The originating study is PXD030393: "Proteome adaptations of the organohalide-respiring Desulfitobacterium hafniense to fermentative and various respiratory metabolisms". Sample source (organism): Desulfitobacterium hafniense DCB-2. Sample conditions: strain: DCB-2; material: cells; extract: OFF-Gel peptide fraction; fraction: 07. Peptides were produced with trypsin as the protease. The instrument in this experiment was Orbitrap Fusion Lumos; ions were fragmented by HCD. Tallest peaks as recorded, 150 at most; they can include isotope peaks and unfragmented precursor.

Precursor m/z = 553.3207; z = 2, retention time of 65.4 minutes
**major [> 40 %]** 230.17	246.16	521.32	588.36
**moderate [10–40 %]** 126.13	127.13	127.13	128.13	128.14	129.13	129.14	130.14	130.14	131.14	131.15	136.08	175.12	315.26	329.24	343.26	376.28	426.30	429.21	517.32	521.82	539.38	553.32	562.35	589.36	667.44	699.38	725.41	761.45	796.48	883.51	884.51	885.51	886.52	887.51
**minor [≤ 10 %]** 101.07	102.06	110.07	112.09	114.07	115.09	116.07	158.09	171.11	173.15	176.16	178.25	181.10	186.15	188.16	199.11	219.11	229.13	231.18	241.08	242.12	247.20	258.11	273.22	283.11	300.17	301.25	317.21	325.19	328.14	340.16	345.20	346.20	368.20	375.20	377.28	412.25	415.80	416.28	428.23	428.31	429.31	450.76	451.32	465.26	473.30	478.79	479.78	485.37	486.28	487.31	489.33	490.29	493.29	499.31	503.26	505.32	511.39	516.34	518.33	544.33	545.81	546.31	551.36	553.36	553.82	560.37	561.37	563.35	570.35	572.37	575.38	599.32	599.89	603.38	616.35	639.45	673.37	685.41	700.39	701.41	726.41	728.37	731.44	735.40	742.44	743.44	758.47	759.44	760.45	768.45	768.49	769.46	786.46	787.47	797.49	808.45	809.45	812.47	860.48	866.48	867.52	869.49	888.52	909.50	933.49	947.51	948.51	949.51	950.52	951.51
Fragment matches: 175.12 (y1 +R) | 246.16 (y2 +A) | 375.20 (y3 +E) | 503.26 (y4 +Q) | 616.35 (y5 +I) | 343.26 (b1 +[TMT6plex]-L) | 490.29 (b2 +M[Oxidation]) | 603.38 (b3 +I) | 731.44 (b4 +Q) | 860.48 (b5 +E) | 158.09 (y1-NH3) | 229.13 (y2-NH3) | 599.32 (y5-NH3) | 699.38 (y6-CH4SO) | 426.30 (b2-CH4SO) | 539.38 (b3-CH4SO) | 667.44 (b4-CH4SO) | 796.48 (b5-CH4SO) | 867.52 (b6-CH4SO) | 315.26 (a1) | 575.38 (a3) | 521.32 (p-CH4SO²⁺) | 553.32 (p²⁺) | 101.07 (immonium Q) | 102.06 (immonium E) | 112.09 (immonium R-NH3) | 230.17 (whole tag) | 126.13 (tag reporter) | 127.13 (tag reporter) | 127.13 (tag reporter) | 128.13 (tag reporter) | 128.14 (tag reporter) | 129.13 (tag reporter) | 129.14 (tag reporter) | 130.14 (tag reporter) | 130.14 (tag reporter) | 131.14 (tag reporter) | 131.15 (tag reporter) | 231.18 (whole tag 13C) | 521.82 (p-CH4SO²⁺ 13C) | 553.82 (p²⁺ 13C) | 700.39 (y6-CH4SO 13C) | 797.49 (b5-CH4SO 13C)
Putative peptide: [TMT6plex]-LM[Oxidation]IQEAR (confidence 0.99)
PTMs: a TMT 6/10/11-plex tag on the N-terminus and oxidation on M2 | Formula: C44[13C]4H85N12[15N]O14S | Monoisotopic mass: 1104.6164 Da | Error: +9.4 ppm | Bond coverage: 6 of 6 | Observed mass: 1104.627 Da | Order taken from the database: none